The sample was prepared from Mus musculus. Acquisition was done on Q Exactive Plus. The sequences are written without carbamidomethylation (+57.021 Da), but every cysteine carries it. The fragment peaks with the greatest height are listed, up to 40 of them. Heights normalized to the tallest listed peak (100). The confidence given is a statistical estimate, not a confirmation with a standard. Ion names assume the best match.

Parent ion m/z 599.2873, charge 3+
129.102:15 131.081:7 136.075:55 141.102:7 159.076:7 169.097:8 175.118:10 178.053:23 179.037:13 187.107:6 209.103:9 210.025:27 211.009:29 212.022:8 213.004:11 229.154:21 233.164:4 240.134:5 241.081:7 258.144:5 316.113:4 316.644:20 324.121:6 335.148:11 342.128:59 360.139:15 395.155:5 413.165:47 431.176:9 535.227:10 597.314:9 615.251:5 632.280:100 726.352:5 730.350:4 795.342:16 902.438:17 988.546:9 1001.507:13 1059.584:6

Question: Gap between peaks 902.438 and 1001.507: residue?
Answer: The residue matching the gap of 99.069 is valine (V), residue mass 99.068.

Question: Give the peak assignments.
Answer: 131.081 (a2), 136.075 (immonium Y), 141.102 (PA-CO internal), 159.076 (b2), 169.097 (PA internal), 175.118 (y1), 316.644 (y5^2), 335.148 (y2), 535.227 (y4), 615.251 (y5-NH3), 632.280 (y5), 795.342 (y6), 902.438 (b8), 1001.507 (b9)

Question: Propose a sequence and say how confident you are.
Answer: GTICKDLNVYPAECR (prob. 99%)

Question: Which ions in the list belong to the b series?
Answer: b2, b8 and b9.

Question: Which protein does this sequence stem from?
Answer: DNA-directed RNA polymerase I subunit RPA2 (Polr1b, P70700), residues 90 to 104.

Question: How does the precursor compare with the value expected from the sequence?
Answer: Referenced to the computed m/z of 599.2870, the error is +0.4 ppm.